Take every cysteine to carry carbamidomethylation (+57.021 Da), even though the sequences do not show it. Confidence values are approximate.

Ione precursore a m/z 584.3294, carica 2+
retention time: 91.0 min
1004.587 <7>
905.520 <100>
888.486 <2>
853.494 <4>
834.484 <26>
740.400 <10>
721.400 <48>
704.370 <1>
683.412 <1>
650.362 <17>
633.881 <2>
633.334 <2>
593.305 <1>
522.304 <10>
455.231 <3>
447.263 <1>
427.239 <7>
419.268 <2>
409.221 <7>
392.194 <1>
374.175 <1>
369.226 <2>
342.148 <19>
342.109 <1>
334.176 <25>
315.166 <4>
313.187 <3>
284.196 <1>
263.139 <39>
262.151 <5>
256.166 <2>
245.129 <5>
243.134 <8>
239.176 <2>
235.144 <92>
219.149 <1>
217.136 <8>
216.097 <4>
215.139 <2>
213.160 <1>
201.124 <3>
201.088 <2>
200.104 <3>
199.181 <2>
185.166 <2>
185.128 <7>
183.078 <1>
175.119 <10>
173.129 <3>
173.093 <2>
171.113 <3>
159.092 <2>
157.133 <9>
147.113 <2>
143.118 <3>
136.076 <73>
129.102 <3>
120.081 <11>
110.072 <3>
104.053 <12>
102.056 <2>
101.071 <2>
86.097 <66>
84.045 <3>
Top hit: YVALAQLFSR
P(correct): 99%
Lower-ranked matches: nothing close
PTMs: none | Elemental formula: C55H86N14O14 | Monoisotopic mass: 1166.6448 Da | Precursor error: -0.5 ppm | Order not fixed by the main ion series: none
Explained peaks:
905.52,y8
235.14,a2
136.08,Y immonium
86.10,L/I immonium
721.40,y6
263.14,b2
834.48,y7
334.18,b3
650.36,y5
120.08,F immonium
175.12,y1
522.30,y4
157.13,AL-CO internal
185.13,AL internal
1004.59,y9
409.22,y3
262.15,y2
245.13,b2-H2O
143.12,VA-CO internal
171.11,VA internal
313.19,LAQ internal
200.10,AQ internal
84.05,Q-NH3 immonium
101.07,Q immonium
256.17,ALA internal
633.33,y5-NH3
419.27,a4
392.19,y3-NH3
704.37,y6-NH3
447.26,b4
284.20,VAL internal

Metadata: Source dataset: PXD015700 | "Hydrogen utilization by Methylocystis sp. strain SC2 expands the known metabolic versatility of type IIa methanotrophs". The sample is from Methylocystis hydrogenophila. Sample details: strain: SC2; material: cells. The sample was digested using trypsin. Measurements were performed with Q Exactive as the instrument.